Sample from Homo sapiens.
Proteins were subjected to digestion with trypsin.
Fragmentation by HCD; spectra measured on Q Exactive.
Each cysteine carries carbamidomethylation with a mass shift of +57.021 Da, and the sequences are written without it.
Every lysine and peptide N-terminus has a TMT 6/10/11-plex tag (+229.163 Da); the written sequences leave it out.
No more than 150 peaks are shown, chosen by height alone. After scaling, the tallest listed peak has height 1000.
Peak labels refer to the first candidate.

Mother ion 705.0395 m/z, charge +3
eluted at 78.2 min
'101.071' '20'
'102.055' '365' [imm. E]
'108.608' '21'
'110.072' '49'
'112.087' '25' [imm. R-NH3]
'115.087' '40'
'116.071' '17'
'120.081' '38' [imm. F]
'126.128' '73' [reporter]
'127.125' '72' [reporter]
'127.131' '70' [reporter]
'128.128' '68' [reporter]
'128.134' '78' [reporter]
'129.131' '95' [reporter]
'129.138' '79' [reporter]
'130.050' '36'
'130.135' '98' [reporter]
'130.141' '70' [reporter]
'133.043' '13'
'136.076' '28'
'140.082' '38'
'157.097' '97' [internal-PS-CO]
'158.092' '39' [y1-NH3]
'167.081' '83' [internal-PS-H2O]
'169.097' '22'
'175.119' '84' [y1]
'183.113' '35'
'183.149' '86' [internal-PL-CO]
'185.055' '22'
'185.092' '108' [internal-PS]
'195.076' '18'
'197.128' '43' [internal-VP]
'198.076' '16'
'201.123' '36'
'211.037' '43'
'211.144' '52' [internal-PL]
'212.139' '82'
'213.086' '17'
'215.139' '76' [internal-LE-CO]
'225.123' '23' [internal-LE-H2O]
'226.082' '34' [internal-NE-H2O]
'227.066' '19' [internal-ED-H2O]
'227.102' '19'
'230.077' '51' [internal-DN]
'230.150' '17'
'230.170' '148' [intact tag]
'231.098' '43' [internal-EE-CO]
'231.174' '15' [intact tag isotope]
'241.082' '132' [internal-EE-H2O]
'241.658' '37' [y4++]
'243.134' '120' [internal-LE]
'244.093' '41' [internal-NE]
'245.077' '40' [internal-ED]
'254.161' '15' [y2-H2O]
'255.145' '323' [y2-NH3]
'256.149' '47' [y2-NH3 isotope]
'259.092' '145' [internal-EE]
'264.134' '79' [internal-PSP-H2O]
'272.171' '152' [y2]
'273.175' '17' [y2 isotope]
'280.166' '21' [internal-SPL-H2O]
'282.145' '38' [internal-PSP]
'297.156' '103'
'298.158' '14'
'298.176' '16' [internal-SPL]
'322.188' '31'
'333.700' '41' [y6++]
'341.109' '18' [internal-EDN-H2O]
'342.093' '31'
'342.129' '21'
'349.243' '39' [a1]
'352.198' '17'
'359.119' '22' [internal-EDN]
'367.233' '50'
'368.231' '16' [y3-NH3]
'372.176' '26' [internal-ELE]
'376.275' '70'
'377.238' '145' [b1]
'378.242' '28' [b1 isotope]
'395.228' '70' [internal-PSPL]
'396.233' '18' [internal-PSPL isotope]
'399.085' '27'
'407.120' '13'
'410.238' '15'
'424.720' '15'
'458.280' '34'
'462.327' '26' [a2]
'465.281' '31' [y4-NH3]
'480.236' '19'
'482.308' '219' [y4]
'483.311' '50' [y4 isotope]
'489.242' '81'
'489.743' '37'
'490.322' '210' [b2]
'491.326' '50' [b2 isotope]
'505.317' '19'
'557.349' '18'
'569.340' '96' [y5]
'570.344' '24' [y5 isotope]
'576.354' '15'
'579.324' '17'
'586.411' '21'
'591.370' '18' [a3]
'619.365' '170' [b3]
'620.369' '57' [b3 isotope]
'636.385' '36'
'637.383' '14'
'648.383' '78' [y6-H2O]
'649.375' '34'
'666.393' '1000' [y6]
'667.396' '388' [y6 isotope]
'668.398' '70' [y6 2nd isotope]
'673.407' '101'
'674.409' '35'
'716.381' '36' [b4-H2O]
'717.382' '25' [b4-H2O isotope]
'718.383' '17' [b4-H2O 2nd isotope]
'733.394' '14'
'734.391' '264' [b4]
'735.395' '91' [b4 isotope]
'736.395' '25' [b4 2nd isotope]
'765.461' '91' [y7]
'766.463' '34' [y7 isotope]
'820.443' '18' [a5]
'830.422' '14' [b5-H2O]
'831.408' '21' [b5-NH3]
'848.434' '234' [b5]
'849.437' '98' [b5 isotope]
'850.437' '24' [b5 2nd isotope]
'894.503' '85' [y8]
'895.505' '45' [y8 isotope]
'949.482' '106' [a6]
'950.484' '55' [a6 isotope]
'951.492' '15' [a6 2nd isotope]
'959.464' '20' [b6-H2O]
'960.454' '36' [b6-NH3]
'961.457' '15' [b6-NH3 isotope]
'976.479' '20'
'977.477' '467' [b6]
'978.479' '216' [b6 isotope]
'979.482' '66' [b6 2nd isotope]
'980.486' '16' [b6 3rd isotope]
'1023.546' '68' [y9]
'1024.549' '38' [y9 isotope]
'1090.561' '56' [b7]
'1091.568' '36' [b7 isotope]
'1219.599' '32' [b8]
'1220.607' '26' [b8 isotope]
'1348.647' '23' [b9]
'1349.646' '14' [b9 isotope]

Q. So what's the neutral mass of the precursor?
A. Taking the proton mass 1.00728 off the m/z and then multiplying by 3 gives 2112.097 Da.

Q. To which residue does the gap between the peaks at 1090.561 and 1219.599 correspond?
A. The spacing comes out at 129.038. That corresponds to glutamate (E), residue mass 129.043.

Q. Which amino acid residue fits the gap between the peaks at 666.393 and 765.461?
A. The spacing of 99.068 matches valine (V), whose residue mass is 99.068.

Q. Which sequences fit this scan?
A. FLEDNELEEVPSPLPR
Estimated confidence: confident, 99%
Other possibilities: none

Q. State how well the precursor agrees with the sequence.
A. The computed m/z is 705.0387; the error is therefore +1.2 ppm.

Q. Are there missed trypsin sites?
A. Missed sites: 0.